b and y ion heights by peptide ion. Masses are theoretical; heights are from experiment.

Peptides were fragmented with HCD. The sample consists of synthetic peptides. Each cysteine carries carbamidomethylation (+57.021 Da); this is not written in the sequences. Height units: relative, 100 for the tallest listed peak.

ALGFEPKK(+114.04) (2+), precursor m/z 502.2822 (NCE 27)
819.436 / 100.0 "y6"
486.303 / 56.0 "y3"
185.128 / 33.0 "b2"
615.346 / 17.0 "y4"
762.414 / 17.0 "y5"
242.150 / 13.0 "b3"
466.764 / 8.0 "y7^2"
381.711 / 5.0 "y5^2"
261.156 / 4.0 "y1"
389.251 / 3.0 "y2"
518.261 / 3.0 "b5"
932.520 / 1.0 "y7"

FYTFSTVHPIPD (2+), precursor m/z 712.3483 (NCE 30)
231.098 / 100.0 "y2"
311.139 / 39.0 "b2"
1113.557 / 36.0 "y10"
865.441 / 25.0 "y8"
1012.510 / 18.0 "y9"
412.187 / 16.0 "b3"
578.293 / 13.0 "y5"
1193.599 / 8.0 "b10"
441.234 / 7.0 "y4"
778.409 / 5.0 "y7"
983.462 / 5.0 "b8"
344.182 / 3.0 "y3"
1276.621 / 3.0 "y11"
677.362 / 2.0 "y6"
1080.515 / 2.0 "b9"

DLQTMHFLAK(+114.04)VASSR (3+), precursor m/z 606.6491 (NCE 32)
420.220 / 100.0 "y4"
519.289 / 87.0 "y5"
795.414 / 56.0 "y13^2"
731.385 / 48.0 "y12^2"
832.464 / 43.0 "y7"
229.118 / 42.0 "b2"
175.119 / 38.0 "y1"
761.426 / 33.0 "y6"
1092.616 / 33.0 "y9"
349.183 / 30.0 "y3"
1057.514 / 28.0 "b9"
615.341 / 27.0 "y10^2"
945.548 / 26.0 "y8"
381.217 / 22.0 "y6^2"
986.476 / 18.0 "b8"
680.861 / 13.0 "y11^2"
357.177 / 12.0 "b3"
726.324 / 12.0 "b6"
873.392 / 12.0 "b7"
416.735 / 8.0 "y7^2"

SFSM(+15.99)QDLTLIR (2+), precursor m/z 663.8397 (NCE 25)
546.790 / 100.0 "y9^2"
858.504 / 46.0 "y7"
1092.572 / 39.0 "y9"
730.446 / 33.0 "y6"
502.335 / 31.0 "y4"
175.119 / 27.0 "y1"
235.108 / 27.0 "b2"
503.273 / 22.0 "y8^2"
401.287 / 20.0 "y3"
288.203 / 18.0 "y2"
615.419 / 17.0 "y5"
1005.540 / 12.0 "y8"
620.324 / 11.0 "y10^2"
322.140 / 10.0 "b3"
469.175 / 6.0 "b4"
597.234 / 5.0 "b5"
712.261 / 5.0 "b6"
825.345 / 3.0 "b7"
926.392 / 3.0 "b8"
1152.561 / 3.0 "b10"
1039.476 / 2.0 "b9"
429.756 / 1.0 "y7^2"